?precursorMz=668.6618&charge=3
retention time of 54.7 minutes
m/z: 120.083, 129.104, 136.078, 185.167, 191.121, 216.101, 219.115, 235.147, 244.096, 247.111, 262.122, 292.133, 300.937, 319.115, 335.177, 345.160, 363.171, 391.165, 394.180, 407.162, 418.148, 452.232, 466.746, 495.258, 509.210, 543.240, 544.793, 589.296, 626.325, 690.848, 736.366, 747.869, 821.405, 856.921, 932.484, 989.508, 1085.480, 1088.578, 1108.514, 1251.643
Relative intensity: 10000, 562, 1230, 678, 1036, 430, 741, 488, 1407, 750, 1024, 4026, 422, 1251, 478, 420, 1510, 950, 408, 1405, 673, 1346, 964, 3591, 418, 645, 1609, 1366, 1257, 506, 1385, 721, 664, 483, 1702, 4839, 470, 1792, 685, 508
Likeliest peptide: SGFAFNEYVGPVFHGGYR
P(correct): 99%
Chemical formula: C95H126N24O25; Calculated monoisotopic mass: 2002.9326 Da; Precursor error: +15.4 ppm; Explained intensity: 86%; Taxon: Carnobacterium maltaromaticum; Order taken from the database: S1-F3, P11-V12, G15-R18
Peak assignments: imm. F 120.083 | imm. Y 136.078 | internal FA-CO 191.121 | internal NE-CO 216.101 | internal FA 219.115 | internal NE 244.096 | internal FN 262.122 | b3 292.133 | a4 335.177 | b4-H2O 345.160 | b4 363.171 | internal FNE 391.165 | internal NEY 407.162 | y4 452.232 | y8++ 466.746 | y9++ 495.258 | y10++ 544.793 | y5 589.296 | y11++ 626.325 | y12++ 690.848 | y6 736.366 | y13++ 747.869 | y14++ 821.405 | y15++ 856.921 | y8 932.484 | y9 989.508 | y10 1088.578 | y11 1251.643

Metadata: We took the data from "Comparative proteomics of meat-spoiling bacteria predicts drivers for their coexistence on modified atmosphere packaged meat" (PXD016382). Digestion: trypsin. Instrument used: Q Exactive HF-X. Fragmentation used: HCD.